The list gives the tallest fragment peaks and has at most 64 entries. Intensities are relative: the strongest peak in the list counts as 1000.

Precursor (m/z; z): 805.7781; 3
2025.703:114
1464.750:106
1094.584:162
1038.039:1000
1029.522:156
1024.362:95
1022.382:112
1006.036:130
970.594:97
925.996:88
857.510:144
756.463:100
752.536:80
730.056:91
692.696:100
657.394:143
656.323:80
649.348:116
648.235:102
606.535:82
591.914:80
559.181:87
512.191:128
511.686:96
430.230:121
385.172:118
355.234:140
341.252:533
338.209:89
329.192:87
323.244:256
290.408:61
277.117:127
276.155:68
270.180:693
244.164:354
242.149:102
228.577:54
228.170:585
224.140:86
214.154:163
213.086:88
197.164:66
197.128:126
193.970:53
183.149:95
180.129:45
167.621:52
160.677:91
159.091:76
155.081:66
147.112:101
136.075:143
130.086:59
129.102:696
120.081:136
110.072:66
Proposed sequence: VKIPEGTILTM[Oxidation]DMLTVKVGEPK [0.45]; VKIPEGTILTMDM[Oxidation]LTVKVGEPK [0.45]
Positional isomers that this scan does not fully resolve.
Observed mass: 2414.312 Da
Labelled peaks (first sequence): 129.102 -> y1-H2O+, 130.086 -> y1-NH3+, 147.112 -> y1+, 228.170 -> b2+, 244.164 -> y2+, 323.244 -> b3-H2O+, 341.252 -> b3+, 385.172 -> int PEGT, 430.230 -> y4+, 649.348 -> b12-NH3++, 657.394 -> y6+, 730.056 -> y20+++, 756.463 -> y7+, 857.510 -> y8+, 970.594 -> y9+, 1029.522 -> y19-NH3++, 1038.039 -> y19++, 1094.584 -> y20++, 1464.750 -> y13+

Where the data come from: Species: Homo sapiens. Proteolysis was carried out with trypsin. Precursors were fragmented using HCD.